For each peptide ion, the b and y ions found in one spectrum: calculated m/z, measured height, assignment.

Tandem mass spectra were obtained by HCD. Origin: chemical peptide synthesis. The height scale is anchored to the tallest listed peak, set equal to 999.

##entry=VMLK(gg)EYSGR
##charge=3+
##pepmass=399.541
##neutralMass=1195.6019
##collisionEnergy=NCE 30
Mass|Relative intensity|Ion
175.119|460|y1
231.116|260|b2
232.140|110|y2
319.172|679|y3
344.200|60|b3
427.212|140|y6^2
482.236|729|y4
483.242|180|b7^2
483.754|160|y7^2
611.278|999|y5
853.416|400|y6
966.500|80|y7
$$$$

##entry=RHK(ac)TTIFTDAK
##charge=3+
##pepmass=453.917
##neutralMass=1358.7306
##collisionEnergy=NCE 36
Mass|Relative intensity|Ion
147.113|480|y1
147.587|20|b2^2
218.150|999|y2
232.640|270|b3^2
283.164|200|b4^2
294.167|480|b2
333.177|300|y3
333.688|120|b5^2
434.225|380|y4
464.273|320|b3
565.320|110|b4
581.293|559|y5
666.368|380|b5
694.377|170|y6
779.452|170|b6
795.425|80|y7
$$$$

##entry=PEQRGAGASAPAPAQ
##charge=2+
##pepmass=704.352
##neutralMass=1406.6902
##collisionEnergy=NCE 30
Mass|Relative intensity|Ion
147.076|330|y1
218.114|110|y2
227.103|30|b2
315.166|999|y3
386.203|40|y4
427.709|20|b9^2
463.228|90|b10^2
483.256|230|y5
511.754|70|b11^2
547.273|120|b12^2
595.799|60|b13^2
631.318|70|b14^2
639.321|20|b6
696.342|30|b7
767.379|60|b8
854.411|70|b9
897.442|130|y11
925.449|420|b10
1022.501|30|b11
1093.538|809|b12
1261.628|60|b14
$$$$

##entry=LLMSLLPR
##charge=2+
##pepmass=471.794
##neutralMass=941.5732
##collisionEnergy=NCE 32
Mass|Relative intensity|Ion
175.119|40|y1
227.175|470|b2
272.172|90|y2
385.256|100|y3
445.248|20|b4
498.340|120|y4
585.372|460|y5
716.412|999|y6
829.496|140|y7
$$$$

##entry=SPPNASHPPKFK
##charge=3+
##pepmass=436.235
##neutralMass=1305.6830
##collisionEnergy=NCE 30
Mass|Relative intensity|Ion
147.113|100|y1
185.092|280|b2
282.145|10|b3
294.181|120|y2
308.694|160|y5^2
377.224|20|y6^2
422.276|20|y3
456.259|40|y8^2
467.225|30|b5
513.280|140|y9^2
519.329|130|y4
561.806|999|y10^2
610.333|50|y11^2
616.382|629|y5
753.441|70|y6
840.473|60|y7
911.510|90|y8
1025.553|60|y9
$$$$

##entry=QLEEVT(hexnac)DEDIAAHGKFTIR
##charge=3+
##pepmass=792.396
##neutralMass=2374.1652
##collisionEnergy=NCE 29
Mass|Relative intensity|Ion
175.119|190|y1
242.150|599|b2
500.235|270|b4
536.319|180|y4
557.330|509|y10^2
614.844|160|y11^2
679.365|230|y12^2
721.436|899|y6
736.878|999|y13^2
858.494|809|y7
929.532|559|y8
1000.569|579|y9
1067.519|260|y17^2
1113.653|440|y10
1228.680|160|y11
1357.722|180|y12
1472.749|380|y13
$$$$

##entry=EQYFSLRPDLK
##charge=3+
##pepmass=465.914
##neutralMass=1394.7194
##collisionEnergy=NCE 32
Mass|Relative intensity|Ion
147.113|340|y1
258.108|70|b2
260.197|999|y2
314.692|10|y5^2
371.235|40|y6^2
414.751|390|y7^2
472.277|90|y4
488.285|390|y8^2
569.816|300|y9^2
628.378|60|y5
741.462|70|y6
828.494|400|y7
975.562|120|y8
$$$$

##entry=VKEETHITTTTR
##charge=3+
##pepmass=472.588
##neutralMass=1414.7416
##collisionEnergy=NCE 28
Mass|Relative intensity|Ion
175.119|20|y1
228.171|80|b2
346.701|20|y6^2
357.213|20|b3
362.685|140|b6^2
377.214|30|y3
415.230|80|y7^2
419.227|60|b7^2
465.754|150|y8^2
469.751|30|b8^2
478.262|140|y4
486.256|10|b4
530.275|70|y9^2
579.310|529|y5
594.796|999|y10^2
658.844|470|y11^2
692.394|190|y6
724.362|160|b6
829.453|30|y7
930.500|20|y8
$$$$

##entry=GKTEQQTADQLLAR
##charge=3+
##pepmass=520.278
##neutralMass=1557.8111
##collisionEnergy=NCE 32
Mass|Relative intensity|Ion
175.119|270|y1
186.124|270|b2
236.666|30|y4^2
246.156|390|y2
272.640|30|b5^2
287.171|30|b3
336.669|40|b6^2
359.240|999|y3
387.193|110|b7^2
422.712|20|b8^2
472.324|799|y4
480.225|40|b9^2
544.273|160|b5
600.383|559|y5
672.331|150|b6
715.410|989|y6
773.379|110|b7
786.447|420|y7
844.416|80|b8
887.495|160|y8
959.443|100|b9
1087.501|90|b10
1200.585|10|b11
$$$$

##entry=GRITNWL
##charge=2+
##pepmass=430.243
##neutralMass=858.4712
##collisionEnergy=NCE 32
Mass|Relative intensity|Ion
132.102|310|y1
214.130|110|b2
318.181|50|y2
327.214|40|b3
428.262|130|b4
542.305|999|b5
728.384|220|b6
$$$$

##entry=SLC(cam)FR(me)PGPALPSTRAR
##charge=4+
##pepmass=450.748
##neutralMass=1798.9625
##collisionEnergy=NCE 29
Mass|Relative intensity|Ion
201.123|50|b2
344.198|50|y6^2
431.590|20|y12^3
480.613|200|y13^3
484.785|10|y9^2
513.296|10|y10^2
533.956|999|y14^3
561.823|70|y11^2
571.651|40|y15^3
687.390|40|y6
$$$$